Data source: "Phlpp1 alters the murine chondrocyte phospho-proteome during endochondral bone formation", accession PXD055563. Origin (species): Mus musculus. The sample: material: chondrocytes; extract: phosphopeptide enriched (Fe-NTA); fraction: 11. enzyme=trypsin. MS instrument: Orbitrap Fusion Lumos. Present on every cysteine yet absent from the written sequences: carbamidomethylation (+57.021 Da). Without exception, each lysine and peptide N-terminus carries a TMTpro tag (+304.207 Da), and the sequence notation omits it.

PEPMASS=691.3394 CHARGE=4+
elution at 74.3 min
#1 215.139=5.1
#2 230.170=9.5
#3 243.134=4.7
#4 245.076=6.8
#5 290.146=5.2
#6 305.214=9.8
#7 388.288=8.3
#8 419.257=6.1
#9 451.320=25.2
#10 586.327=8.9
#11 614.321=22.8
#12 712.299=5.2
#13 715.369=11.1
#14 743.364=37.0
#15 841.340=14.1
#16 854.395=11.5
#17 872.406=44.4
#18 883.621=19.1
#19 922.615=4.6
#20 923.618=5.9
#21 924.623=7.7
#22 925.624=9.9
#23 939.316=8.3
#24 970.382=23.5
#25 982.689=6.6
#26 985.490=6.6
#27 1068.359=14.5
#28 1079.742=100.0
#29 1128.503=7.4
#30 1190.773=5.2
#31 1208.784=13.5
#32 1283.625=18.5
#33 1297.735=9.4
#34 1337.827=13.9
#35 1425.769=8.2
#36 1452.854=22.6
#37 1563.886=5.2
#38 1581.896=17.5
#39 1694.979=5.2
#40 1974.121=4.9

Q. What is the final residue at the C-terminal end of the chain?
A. K = lysine.

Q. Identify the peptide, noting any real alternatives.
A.
1. GGS(ph)S(ph)GEELEDEEPVKK | 0.99

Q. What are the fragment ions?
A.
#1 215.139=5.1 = internal-EL-CO
#2 230.170=9.5 = none
#3 243.134=4.7 = internal-EL
#4 245.076=6.8 = internal-ED
#5 290.146=5.2 = none
#6 305.214=9.8 = intact tag
#7 388.288=8.3 = none
#8 419.257=6.1 = b2
#9 451.320=25.2 = y1
#10 586.327=8.9 = none
#11 614.321=22.8 = none
#12 712.299=5.2 = b5-H3PO4
#13 715.369=11.1 = none
#14 743.364=37.0 = none
#15 841.340=14.1 = b6-H3PO4
#16 854.395=11.5 = none
#17 872.406=44.4 = none
#18 883.621=19.1 = y2
#19 922.615=4.6 = none
#20 923.618=5.9 = none
#21 924.623=7.7 = none
#22 925.624=9.9 = none
#23 939.316=8.3 = b6
#24 970.382=23.5 = b7-H3PO4
#25 982.689=6.6 = y3
#26 985.490=6.6 = none
#27 1068.359=14.5 = b7
#28 1079.742=100.0 = y4
#29 1128.503=7.4 = none
#30 1190.773=5.2 = y5-H2O
#31 1208.784=13.5 = y5
#32 1283.625=18.5 = none
#33 1297.735=9.4 = none
#34 1337.827=13.9 = y6
#35 1425.769=8.2 = none
#36 1452.854=22.6 = y7
#37 1563.886=5.2 = y8-H2O
#38 1581.896=17.5 = y8
#39 1694.979=5.2 = y9
#40 1974.121=4.9 = none

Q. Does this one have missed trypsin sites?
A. Cleavage was missed after K15, for a total of 1.